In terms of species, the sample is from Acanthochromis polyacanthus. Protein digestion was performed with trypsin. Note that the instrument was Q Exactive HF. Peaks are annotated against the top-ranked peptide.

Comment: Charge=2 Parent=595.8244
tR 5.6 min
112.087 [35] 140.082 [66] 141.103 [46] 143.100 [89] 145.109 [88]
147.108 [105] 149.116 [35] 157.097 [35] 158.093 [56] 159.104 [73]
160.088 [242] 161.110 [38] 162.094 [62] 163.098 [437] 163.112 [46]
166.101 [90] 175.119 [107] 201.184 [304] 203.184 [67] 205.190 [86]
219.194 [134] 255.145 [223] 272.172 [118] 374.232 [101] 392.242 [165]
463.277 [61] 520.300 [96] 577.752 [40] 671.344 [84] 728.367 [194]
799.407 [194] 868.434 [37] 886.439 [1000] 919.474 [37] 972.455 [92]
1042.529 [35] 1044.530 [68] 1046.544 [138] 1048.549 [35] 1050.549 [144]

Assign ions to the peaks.
175.12 y(1), 272.17 y(2), 671.34 y(6), 728.37 y(7), 799.41 y(8), 392.24 b(1), 463.28 b(2), 520.30 b(3), 919.47 b(7), 158.09 y(1)-NH3, 255.15 y(2)-NH3, 112.09 imm(R-NH3)

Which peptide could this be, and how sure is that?
- (itraq8)-SAGPSSQPR | 99%